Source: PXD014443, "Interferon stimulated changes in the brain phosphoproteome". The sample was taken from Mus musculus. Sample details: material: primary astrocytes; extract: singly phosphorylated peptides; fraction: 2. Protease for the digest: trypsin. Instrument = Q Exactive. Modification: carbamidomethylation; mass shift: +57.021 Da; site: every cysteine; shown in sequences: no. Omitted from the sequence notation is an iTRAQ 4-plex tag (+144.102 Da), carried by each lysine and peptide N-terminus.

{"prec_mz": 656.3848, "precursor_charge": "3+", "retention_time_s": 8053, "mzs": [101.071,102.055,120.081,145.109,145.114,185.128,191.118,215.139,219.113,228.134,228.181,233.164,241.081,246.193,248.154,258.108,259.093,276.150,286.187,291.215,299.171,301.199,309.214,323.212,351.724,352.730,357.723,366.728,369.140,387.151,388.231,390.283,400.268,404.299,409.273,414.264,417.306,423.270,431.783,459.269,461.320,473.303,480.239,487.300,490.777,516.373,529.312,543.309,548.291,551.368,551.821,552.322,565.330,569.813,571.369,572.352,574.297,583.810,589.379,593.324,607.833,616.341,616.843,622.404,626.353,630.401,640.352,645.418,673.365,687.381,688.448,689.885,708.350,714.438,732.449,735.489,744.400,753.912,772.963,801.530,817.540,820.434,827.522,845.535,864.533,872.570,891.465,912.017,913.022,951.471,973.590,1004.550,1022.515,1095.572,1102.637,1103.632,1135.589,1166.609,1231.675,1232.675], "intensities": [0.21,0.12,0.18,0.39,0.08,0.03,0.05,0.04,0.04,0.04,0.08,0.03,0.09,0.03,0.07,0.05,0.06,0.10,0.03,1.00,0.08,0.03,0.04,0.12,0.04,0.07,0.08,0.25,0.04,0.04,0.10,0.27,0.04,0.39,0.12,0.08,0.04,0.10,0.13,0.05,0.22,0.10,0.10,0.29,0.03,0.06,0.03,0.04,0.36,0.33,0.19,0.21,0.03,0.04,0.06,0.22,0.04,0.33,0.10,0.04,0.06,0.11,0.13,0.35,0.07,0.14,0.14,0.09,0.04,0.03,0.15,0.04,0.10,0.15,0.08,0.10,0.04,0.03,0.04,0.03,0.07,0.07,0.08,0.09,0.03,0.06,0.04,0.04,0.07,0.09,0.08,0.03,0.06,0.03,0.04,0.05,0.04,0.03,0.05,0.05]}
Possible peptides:
- MFGIDKDAIVQAVK - 99%
Elemental formula: C81[13C]9H151N20[15N]3O23S
Calculated mass: 1966.1287 Da
Intensity explained: 45%
Cleavages seen: 13 of 13
Protein's organism: Mus musculus
Annotation: {"y1": 291.215, "y2": 390.283, "y3": 461.320, "y4": 589.379, "y5": 688.448, "y6": 801.530, "y7": 872.570, "y9(2+)": 630.401, "y12(2+)": 772.963, "b1": 276.150, "b3": 480.239, "b4": 593.324, "b5": 708.350, "b6(2+)": 490.777, "b7": 1095.572, "b7(2+)": 548.291, "b8": 1166.609, "b8(2+)": 583.810, "b9(2+)": 640.352, "b10(2+)": 689.885, "b11(2+)": 753.912, "y4-H2O": 571.369, "y4-NH3": 572.352, "a1": 248.154, "a4": 565.330, "internal VQA": 299.171, "internal KDA": 459.269, "internal DKDA": 574.297, "internal IDKD": 616.341, "Imm-Q": 101.071, "Imm-F": 120.081, "tag ion": 145.109}